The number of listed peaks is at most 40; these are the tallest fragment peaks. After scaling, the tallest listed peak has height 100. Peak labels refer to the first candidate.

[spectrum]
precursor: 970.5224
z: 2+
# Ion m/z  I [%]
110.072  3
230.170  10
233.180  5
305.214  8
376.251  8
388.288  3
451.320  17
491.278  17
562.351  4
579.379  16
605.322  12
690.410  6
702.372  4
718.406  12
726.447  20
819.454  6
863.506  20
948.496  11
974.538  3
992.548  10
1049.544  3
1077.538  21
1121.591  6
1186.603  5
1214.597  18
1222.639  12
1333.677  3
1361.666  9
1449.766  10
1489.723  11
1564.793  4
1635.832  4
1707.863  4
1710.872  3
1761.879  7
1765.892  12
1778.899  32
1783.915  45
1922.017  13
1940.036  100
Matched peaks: 1940.04 -> precursor; 1077.54 -> b7; 863.51 -> y4; 726.45 -> y3; 1214.60 -> b8; 451.32 -> y1; 491.28 -> b2; 579.38 -> y2; 605.32 -> b3; 1222.64 -> y7; 718.41 -> b4; 948.50 -> b6; 1489.72 -> b10; 1449.77 -> y9; 992.55 -> y5; 1361.67 -> b9; 376.25 -> b1; 305.21 -> cleaved tag; 819.45 -> b5; 690.41 -> a4; 1121.59 -> y6; 1186.60 -> a8; 1564.79 -> y10; 562.35 -> y2-NH3; 110.07 -> H immonium; 1333.68 -> a9; 1049.54 -> a7; 974.54 -> y5-H2O
What it could be:
#1 (tmtpro)-ADNITEEHFQK(tmtpro)	very strong
Modified residues: a TMTpro tag on the N-terminus and a TMTpro tag on K11
Bonds covered: 10 of 10
Protein match: Uncharacterized protein LOC103057247 isoform X1 (LOC103057247, A0A9F5IV22)
Organism: Python bivittatus
Neutral mass: 1939.030 Da

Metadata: Taxonomy: Python bivittatus. Conditions of this sample: material: heart ventricle tissue; mixed: pooled feeding timepoints (TMT multiplex). Proteolytic enzyme: trypsin. For these measurements the instrument was Q Exactive HF-X. Fragment peaks have been charge-reduced to 1+ wherever their charge could be determined.